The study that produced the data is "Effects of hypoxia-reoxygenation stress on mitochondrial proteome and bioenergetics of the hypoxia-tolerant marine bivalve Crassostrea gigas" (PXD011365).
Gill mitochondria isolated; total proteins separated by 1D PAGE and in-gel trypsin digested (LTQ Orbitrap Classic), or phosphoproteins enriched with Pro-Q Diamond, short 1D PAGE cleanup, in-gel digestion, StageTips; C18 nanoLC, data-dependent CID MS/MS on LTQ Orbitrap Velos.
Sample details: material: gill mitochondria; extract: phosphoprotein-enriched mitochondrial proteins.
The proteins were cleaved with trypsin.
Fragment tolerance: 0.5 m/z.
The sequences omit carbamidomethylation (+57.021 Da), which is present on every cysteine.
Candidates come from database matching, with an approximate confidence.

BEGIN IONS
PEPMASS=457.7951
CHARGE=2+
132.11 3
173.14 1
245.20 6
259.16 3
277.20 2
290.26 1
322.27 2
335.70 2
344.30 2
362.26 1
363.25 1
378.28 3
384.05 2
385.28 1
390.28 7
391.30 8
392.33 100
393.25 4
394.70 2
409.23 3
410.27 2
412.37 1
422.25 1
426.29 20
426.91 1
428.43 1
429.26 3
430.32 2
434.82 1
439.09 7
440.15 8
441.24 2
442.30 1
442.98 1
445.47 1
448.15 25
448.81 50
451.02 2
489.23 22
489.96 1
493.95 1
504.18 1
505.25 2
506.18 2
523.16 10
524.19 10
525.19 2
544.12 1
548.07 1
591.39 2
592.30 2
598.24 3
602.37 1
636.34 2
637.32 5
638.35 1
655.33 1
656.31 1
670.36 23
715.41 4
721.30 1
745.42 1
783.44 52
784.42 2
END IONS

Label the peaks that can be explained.
y1+ 132.11, y2+ 245.20, y3+ 392.33, y4+ 489.23, b4+ 426.29, b5+ 523.16, b6+ 670.36, b7+ 783.44, b4-NH3+ 409.23, parent-H2O++ 448.81, y3+ M+1 393.25, b7+ M+1 784.42

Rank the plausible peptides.
RGIVPFLL
How sure: almost certain, 98%
Other possibilities: n/a